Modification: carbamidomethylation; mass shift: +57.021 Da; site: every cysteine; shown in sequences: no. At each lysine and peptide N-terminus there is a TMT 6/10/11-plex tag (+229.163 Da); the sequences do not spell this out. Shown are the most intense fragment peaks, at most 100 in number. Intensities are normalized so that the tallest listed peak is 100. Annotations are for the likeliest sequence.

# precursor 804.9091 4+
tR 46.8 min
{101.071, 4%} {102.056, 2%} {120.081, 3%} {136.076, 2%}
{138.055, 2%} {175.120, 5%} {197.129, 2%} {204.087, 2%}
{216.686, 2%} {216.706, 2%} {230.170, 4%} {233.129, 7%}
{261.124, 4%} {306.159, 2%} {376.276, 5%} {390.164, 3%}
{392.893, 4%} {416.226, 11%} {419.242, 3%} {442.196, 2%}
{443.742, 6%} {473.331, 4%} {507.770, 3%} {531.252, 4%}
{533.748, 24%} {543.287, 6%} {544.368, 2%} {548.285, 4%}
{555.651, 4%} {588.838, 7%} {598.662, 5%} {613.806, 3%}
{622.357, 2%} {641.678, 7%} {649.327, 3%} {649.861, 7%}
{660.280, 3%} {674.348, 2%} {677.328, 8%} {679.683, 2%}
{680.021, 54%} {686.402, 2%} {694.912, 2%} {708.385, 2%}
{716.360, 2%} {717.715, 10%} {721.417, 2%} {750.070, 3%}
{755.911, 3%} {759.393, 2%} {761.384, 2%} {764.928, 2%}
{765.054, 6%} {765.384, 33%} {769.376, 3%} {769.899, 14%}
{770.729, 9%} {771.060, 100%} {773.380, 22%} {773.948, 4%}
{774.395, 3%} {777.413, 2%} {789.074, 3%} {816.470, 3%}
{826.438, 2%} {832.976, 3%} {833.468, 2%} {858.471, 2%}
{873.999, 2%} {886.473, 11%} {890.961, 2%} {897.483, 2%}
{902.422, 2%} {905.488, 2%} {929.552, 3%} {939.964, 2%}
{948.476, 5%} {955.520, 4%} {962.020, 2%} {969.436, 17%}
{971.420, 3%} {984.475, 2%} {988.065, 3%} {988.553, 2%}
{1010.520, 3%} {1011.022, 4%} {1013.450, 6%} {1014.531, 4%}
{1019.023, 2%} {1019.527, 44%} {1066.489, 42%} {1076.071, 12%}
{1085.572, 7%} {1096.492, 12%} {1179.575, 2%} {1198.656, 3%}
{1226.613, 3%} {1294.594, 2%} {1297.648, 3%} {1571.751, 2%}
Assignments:
- y1 +R, 175.120
- y2 +M, 306.159
- y3 +I, 419.242
- y4 +E, 548.285
- y5 +E, 677.328
- y7 +YE, 969.436
- y8 +P, 1066.489
- y8(2+), 533.748
- y9 +L, 1179.575
- y10 +D, 1294.594
- b8(2+), 588.838
- b8(3+), 392.893
- b10(2+) +LV, 694.912
- b12(2+) +FE, 832.976
- b12(3+), 555.651
- b13(2+) +E, 897.483
- b13(3+), 598.662
- b14(2+) +E, 962.020
- b14(3+), 641.678
- b15(2+) +D, 1019.527
- b15(3+), 680.021
- b16(2+) +L, 1076.071
- b16(3+), 717.715
- b17(3+) +P, 750.070
- y4-17, 531.252
- b10-17(2+), 686.402
- b15-18(2+), 1010.520
- b15-17(2+), 1011.022
- internal PY-28, 233.129
- internal PY, 261.124
- internal PYE, 390.164
- immonium E, 102.056
- immonium F, 120.081
- immonium Y, 136.076
- cleaved tag, 230.170
ID: VPRPERPDLVFEEEDLPYEEEIMR 99%
Mods: only the fixed ones
Share of listed intensity explained: 45%
Cleavages seen: 13 of 23
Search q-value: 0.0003
From protein: Pre-mRNA-splicing factor SYF1 (Xab2, Q99PK0)
Protein positions: 7-30
Organism: Rattus norvegicus
Measured neutral mass: 3215.607 Da
Stretches of unproven order: V1-D8, L9-V10, F11-E12, Y18-E19

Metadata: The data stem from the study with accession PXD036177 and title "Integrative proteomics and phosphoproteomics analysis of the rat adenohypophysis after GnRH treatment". Species sampled: Rattus norvegicus. Sample conditions: material: adenohypophysis; multiplexed conditions: negative control and GnRH (gonadorelin) treated. The digesting enzyme was trypsin. The mass spectrometer used was Q Exactive HF, with HCD as the fragmentation method.